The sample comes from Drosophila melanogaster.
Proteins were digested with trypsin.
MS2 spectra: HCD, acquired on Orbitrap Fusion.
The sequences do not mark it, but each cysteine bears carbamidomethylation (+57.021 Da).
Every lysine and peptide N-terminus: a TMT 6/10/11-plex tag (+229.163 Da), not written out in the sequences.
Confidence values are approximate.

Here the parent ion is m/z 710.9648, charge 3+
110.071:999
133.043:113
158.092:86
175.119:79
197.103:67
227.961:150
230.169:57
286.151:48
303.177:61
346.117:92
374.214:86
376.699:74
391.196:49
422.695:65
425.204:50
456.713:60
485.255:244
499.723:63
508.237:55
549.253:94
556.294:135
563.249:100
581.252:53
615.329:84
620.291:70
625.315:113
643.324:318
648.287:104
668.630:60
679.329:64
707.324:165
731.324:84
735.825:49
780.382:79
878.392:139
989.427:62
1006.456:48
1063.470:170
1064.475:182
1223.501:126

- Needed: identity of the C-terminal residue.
  That is arginine (R).

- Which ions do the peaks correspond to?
  175.119 -> y1, 303.177 -> y3, 374.214 -> y4, 648.287 -> y6, 549.253 -> b3, 620.291 -> b4, 707.324 -> b5, 422.695 -> b6++, 158.092 -> y1-NH3, 286.151 -> y3-NH3, 731.324 -> y7-CH4SO, 878.392 -> y8-CH4SO, 1006.456 -> y9-CH4SO, 1063.470 -> y10-CH4SO, 1223.501 -> y11-CH4SO, 485.255 -> b3-CH4SO, 556.294 -> b4-CH4SO, 643.324 -> b5-CH4SO, 780.382 -> b6-CH4SO, 679.329 -> a5, 346.117 -> int CGQ, 110.071 -> H immonium, 133.043 -> C(cam) immonium, 230.169 -> tag ion, 1064.475 -> y10-CH4SO M+1

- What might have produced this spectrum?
  * M(+15.99)GDASHCGQFM(+15.99)NCAAGR: very high, 99%

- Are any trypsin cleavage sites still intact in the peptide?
  None present.

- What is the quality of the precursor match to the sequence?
  The m/z should be 710.9640 in theory, so the error is +1.1 ppm.